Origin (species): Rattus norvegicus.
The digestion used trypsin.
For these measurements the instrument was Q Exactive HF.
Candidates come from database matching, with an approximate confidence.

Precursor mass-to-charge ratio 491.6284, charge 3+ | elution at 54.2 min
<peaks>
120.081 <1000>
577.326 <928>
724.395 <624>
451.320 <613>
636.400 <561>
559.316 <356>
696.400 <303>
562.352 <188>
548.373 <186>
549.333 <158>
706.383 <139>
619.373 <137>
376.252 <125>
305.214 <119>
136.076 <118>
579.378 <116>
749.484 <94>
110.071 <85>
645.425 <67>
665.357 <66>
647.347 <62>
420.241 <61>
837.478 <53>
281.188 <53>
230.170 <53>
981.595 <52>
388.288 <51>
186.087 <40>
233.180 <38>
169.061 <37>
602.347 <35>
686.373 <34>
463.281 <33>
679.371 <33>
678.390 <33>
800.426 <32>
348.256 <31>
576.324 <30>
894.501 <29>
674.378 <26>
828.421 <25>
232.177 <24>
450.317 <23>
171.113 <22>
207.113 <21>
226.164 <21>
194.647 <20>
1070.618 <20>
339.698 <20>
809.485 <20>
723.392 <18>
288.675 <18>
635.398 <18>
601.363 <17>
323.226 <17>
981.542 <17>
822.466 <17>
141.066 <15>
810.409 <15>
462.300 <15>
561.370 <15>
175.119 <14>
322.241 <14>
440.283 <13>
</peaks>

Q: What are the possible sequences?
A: [+304.2071]-ANSFLGQK[+304.2071] 99%

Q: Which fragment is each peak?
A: immonium F at 120.081 | b3 at 577.326 | b4 at 724.395 | y1 at 451.320 | y3 at 636.400 | b3-H2O at 559.316 | a4 at 696.400 | y2-NH3 at 562.352 | a3 at 549.333 | b4-H2O at 706.383 | y3-NH3 at 619.373 | b1 at 376.252 | tag ion at 305.214 | y2 at 579.378 | y4 at 749.484 | b5 at 837.478 | internal-GQ at 186.087 | a1 at 348.256 | b6 at 894.501 | internal-LG at 171.113 | y1(2+) at 226.164 | a5 at 809.485 | a2 at 462.300 | y2-H2O at 561.370

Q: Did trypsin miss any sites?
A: The peptide contains none.